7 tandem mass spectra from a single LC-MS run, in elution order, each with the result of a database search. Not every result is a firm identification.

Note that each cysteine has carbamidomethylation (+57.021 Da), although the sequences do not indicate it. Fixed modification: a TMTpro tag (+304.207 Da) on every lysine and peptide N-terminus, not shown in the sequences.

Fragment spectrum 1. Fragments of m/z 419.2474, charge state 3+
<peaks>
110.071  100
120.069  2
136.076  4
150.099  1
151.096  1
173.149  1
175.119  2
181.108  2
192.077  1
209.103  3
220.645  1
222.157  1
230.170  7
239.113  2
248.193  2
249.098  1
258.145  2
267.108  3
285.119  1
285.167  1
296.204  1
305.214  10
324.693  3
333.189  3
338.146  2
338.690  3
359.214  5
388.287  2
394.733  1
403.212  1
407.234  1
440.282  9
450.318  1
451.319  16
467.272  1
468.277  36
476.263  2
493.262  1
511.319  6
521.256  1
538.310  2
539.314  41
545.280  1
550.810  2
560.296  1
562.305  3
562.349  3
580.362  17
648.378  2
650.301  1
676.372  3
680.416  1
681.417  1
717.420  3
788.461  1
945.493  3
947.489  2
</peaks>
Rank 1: none found

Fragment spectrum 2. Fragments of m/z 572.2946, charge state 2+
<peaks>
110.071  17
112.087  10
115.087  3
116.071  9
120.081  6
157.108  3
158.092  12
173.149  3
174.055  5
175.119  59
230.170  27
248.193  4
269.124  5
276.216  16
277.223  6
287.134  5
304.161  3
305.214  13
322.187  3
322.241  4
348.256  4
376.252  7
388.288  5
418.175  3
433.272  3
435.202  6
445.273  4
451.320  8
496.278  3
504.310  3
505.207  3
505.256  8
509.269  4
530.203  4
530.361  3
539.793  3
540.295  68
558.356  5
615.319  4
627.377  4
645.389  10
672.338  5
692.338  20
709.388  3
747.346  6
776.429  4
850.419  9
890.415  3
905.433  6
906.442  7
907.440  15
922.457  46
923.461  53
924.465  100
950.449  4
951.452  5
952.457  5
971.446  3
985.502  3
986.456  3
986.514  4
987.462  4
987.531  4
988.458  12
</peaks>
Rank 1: M[Oxidation]GLSMER
Confidence in the match: secure, 99%
Modified residues: oxidation on M1
Mass error: -0.2 ppm
Bond coverage: 5 of 6
Peak assignments: 175.119 = y1, 304.161 = y2, 435.202 = y3, 692.338 = y6, 509.269 = b2, 709.388 = b4, 157.108 = y1-H2O, 158.092 = y1-NH3, 287.134 = y2-NH3, 418.175 = y3-NH3, 505.207 = y4-NH3, 445.273 = b2-CH4SO, 558.356 = b3-CH4SO, 645.389 = b4-CH4SO, 776.429 = b5-CH4SO, 951.452 = b6-H2O, 540.295 = prec-CH4SO++, 112.087 = R-NH3 immonium, 305.214 = cleaved tag, 952.457 = b6-H2O iso1

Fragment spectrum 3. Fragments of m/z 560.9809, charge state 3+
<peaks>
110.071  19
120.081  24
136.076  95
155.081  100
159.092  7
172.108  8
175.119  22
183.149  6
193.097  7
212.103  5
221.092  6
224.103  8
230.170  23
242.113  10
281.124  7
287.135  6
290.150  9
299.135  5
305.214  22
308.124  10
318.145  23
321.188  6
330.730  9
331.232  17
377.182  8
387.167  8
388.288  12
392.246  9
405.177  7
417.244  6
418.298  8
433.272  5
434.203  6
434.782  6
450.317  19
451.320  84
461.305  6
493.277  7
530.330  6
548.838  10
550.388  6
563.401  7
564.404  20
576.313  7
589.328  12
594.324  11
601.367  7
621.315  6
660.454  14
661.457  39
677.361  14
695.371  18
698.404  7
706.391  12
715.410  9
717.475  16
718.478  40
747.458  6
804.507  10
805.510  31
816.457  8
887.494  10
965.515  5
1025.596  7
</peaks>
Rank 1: MGTTVATNALLER
Confidence in the match: probable, 90%
Modified residues: only the fixed ones
Mass error: +0.5 ppm
Bond coverage: 10 of 12
Peak assignments: 175.119 = y1, 417.244 = y3, 530.330 = y4, 601.367 = y5, 715.410 = y6, 816.457 = y7, 887.494 = y8, 493.277 = b2, 594.324 = b3, 695.371 = b4, 287.135 = y2-NH3, 576.313 = b3-H2O, 677.361 = b4-H2O, 305.214 = cleaved tag

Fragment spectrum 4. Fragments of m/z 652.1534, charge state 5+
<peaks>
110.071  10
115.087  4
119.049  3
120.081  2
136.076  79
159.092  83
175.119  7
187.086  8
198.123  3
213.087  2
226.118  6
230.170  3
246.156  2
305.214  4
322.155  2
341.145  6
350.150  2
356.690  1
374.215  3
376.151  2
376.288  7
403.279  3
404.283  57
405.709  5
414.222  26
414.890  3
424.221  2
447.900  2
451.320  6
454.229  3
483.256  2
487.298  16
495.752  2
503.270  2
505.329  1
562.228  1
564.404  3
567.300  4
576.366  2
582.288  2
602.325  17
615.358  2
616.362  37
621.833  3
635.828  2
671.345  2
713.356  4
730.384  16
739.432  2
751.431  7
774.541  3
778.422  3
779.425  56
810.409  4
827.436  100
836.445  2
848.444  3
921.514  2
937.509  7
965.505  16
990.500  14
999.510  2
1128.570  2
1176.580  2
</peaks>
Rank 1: TVAYHEAGHAVAGWYLEHADPLLK
Confidence in the match: probable, 90%
Modified residues: only the fixed ones
Mass error: -0.6 ppm
Bond coverage: 10 of 23
Peak assignments: 451.320 = y1, 564.404 = y2, 774.541 = y4, 505.329 = b2, 576.366 = b3, 739.432 = b4, 503.270 = b6++, 567.300 = b8++, 635.828 = b9++, 424.221 = b9+++, 671.345 = b10++, 447.900 = b10+++, 110.071 = H immonium, 136.076 = Y immonium, 159.092 = W immonium, 305.214 = cleaved tag
Likely co-fragmented peptide: VPDYWYPQDLQAR (3+, m/z 652.34): 175.119 = y1, 246.156 = y2, 374.215 = y3, 487.298 = y4, 602.325 = y5, 616.362 = b3, 730.384 = y6, 779.425 = b4, 827.436 = y7, 965.505 = b5, 990.500 = y8, 1128.570 = b6, 1176.580 = y9

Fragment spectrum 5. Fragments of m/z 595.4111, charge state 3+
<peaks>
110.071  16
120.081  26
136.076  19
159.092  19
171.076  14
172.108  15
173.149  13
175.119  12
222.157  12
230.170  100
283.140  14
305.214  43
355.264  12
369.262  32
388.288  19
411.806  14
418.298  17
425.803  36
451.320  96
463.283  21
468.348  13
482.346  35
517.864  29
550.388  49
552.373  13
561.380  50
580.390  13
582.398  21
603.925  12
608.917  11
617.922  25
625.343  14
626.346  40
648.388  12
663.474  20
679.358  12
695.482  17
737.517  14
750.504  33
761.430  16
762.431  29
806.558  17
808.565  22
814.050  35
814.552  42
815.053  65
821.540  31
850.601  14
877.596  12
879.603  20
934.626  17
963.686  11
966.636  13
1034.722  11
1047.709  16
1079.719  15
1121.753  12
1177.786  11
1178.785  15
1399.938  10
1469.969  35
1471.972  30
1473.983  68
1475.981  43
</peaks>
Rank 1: KLLASLVK
Confidence in the match: secure, 99%
Modified residues: only the fixed ones
Mass error: -0.1 ppm
Bond coverage: 7 of 7
Peak assignments: 451.320 = y1, 550.388 = y2, 663.474 = y3, 750.504 = y4, 821.540 = y5, 934.626 = y6, 1047.709 = y7, 737.517 = b1, 369.262 = b1++, 850.601 = b2, 425.803 = b2++, 963.686 = b3, 482.346 = b3++, 1034.722 = b4, 517.864 = b4++, 1121.753 = b5, 561.380 = b5++, 617.922 = b6++, 552.373 = b5-H2O++, 608.917 = b6-H2O++, 305.214 = cleaved tag

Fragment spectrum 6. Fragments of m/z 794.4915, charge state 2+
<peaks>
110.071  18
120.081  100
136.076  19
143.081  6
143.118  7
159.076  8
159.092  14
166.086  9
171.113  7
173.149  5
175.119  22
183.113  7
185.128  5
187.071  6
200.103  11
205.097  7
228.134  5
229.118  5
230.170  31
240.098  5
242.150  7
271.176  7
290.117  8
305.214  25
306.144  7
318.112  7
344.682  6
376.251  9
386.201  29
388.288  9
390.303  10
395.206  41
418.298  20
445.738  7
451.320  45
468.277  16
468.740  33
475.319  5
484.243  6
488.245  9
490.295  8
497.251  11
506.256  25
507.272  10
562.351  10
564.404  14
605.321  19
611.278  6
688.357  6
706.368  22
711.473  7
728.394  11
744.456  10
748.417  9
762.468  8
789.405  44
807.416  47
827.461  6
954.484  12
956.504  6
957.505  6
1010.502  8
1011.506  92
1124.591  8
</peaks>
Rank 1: unidentified

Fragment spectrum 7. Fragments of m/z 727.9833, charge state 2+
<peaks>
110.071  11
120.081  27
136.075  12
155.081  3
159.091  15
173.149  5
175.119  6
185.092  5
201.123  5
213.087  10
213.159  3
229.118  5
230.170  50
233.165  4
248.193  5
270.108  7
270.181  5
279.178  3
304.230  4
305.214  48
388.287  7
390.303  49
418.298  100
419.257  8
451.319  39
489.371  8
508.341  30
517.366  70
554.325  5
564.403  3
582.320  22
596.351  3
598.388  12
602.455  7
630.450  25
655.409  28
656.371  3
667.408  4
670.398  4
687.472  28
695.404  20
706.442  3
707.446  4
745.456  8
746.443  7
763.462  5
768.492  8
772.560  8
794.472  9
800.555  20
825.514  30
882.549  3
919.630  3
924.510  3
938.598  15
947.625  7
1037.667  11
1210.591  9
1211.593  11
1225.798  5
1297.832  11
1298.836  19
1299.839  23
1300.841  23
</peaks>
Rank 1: IVIGLFGK
Confidence in the match: secure, 99%
Modified residues: only the fixed ones
Mass error: +0.2 ppm
Bond coverage: 7 of 7
Peak assignments: 451.319 = y1, 508.341 = y2, 655.409 = y3, 768.492 = y4, 825.514 = y5, 938.598 = y6, 1037.667 = y7, 418.298 = b1, 517.366 = b2, 630.450 = b3, 687.472 = b4, 800.555 = b5, 947.625 = b6, 390.303 = a1, 489.371 = a2, 602.455 = a3, 772.560 = a5, 919.630 = a6, 213.159 = internal VI, 270.181 = internal VIG, 120.081 = F immonium, 305.214 = cleaved tag
Likely co-fragmented peptide: NYIVEDGDIIFFK (3+, m/z 727.74): 582.320 = b2, 598.388 = y2, 695.404 = b3, 745.456 = y3, 794.472 = b4, 1210.591 = b8

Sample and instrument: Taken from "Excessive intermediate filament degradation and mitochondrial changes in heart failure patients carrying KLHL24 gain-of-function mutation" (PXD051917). The sample material stems from Homo sapiens. Proteins were cut into peptides with trypsin. Fragmentation: HCD; instrument: Orbitrap Exploris 480.